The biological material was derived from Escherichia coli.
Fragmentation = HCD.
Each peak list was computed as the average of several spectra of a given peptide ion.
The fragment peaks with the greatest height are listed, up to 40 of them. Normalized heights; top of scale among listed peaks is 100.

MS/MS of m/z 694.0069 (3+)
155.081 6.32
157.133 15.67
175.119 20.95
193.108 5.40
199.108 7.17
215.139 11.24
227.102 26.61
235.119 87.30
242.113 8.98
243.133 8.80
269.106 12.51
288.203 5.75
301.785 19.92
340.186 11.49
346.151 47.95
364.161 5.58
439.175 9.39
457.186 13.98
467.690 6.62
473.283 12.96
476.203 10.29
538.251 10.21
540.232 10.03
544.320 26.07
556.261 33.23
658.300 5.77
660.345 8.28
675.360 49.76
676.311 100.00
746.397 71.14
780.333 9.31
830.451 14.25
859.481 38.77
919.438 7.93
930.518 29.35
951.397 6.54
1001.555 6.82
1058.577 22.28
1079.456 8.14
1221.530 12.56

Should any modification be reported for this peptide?
No, there is none to report.

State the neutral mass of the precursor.
From (m/z − 1.00728) × 3 we get 2078.999 Da.

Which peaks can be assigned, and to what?
175.119 y1, 288.203 y2, 473.283 y4, 544.320 y5, 675.360 y6, 746.397 y7, 859.481 y8, 930.518 y9, 1001.555 y10, 1058.577 y11, 269.106 b2, 457.186 b4, 780.333 b7, 951.397 b9, 476.203 b9(2+), 1079.456 b11, 540.232 b11(2+), 1221.530 b13, 439.175 b4-H2O, 467.690 b9-NH3(2+), 199.108 int(PE-CO), 227.102 int(PE)

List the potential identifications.
HMTSPPENGAGAALAMANALR, probability 99%

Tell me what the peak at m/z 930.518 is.
m/z 930.518: y9, the last 9 residues (ALAMANALR), charge 1+.

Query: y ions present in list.
y1, y2, y4, y5, y6, y7, y8, y9, y10 and y11.

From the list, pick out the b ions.
b2, b4, b7, b9, b11 and b13.

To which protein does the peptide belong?
3-oxoacyl-[acyl-carrier-protein] synthase 2 (fabF, P0AAI5), residues 269 to 289.